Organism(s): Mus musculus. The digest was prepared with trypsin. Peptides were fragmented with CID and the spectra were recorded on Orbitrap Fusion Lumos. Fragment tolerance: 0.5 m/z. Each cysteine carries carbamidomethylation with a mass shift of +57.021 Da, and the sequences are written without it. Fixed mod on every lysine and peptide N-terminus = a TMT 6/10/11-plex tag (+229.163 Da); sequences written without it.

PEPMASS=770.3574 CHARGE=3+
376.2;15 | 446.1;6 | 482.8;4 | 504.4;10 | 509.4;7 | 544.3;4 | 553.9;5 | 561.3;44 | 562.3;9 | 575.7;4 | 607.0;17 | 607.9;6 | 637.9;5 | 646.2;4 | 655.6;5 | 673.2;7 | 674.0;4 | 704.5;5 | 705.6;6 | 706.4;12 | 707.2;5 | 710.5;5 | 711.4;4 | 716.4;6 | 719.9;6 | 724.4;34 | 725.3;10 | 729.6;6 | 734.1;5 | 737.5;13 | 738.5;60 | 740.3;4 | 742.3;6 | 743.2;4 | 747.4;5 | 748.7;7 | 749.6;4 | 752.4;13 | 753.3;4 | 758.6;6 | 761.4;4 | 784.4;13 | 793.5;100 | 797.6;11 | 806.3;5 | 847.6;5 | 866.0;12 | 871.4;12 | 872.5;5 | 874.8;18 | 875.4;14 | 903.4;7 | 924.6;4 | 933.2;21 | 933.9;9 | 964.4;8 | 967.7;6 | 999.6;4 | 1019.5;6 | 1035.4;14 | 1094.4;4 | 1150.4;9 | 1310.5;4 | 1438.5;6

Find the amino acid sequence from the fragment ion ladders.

A precursor at m/z 770.3574 with charge 3+ means a neutral mass of 2308.050 Da.

Take water plus a proton (19.018) as the start and read the y series from the C-terminus:
y1 376.2: +357.2 = K(+229.16)
y2 504.4: +128.2 = Q
y3 561.3: +56.9 = G
y4 724.4: +163.1 = Y
y5 871.4: +147.0 = F
y6 999.6: +128.2 = Q
Last y -> MH+ (whole peptide): 1309.5 = a gap, not read here

b series, read from the N-terminus, starting from a proton (1.007):
b? 646.2: +645.2 = a gap, not read here
b? 806.3: +160.1 = C(+57.02)
b? 964.4: +158.1 = possibly A + S, or G + T (order not shown)
b? 1035.4: +71.0 = A
b? 1150.4: +115.0 = D
b? 1310.5: +160.1 = C(+57.02)
b? 1438.5: +128.0 = Q

Sequence with mass gaps: <645.2>C<158.1>ADCQFYGQK.

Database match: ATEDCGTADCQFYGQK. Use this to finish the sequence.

(tmt)-ATED weighs 645.317, for the gap of 645.2.
GT weighs 158.069, for the gap of 158.1.
Peptide mass: 2308.051 Da (calculated).

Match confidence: 99%
Explained peaks: 793.5 b12++ | 561.3 y3 | 724.4 y4 | 874.8 b13++ | 376.2 y1 | 1035.4 b8 | 752.4 y11++ | 784.4 b12-H2O++ | 871.4 y5 | 706.4 y4-H2O | 866.0 b13-H2O++ | 504.4 y2 | 725.3 y4 13C | 562.3 y3 13C | 1150.4 b9 | 964.4 b7 | 903.4 b14++ | 673.2 y9++ | 719.9 b11++ | 1438.5 b11 | 637.9 y8++ | 707.2 y4-H2O 13C | 806.3 b5 | 872.5 y5 13C | 646.2 b4 | 999.6 y6 | 575.7 b9++ | 1310.5 b10 | 544.3 y3-NH3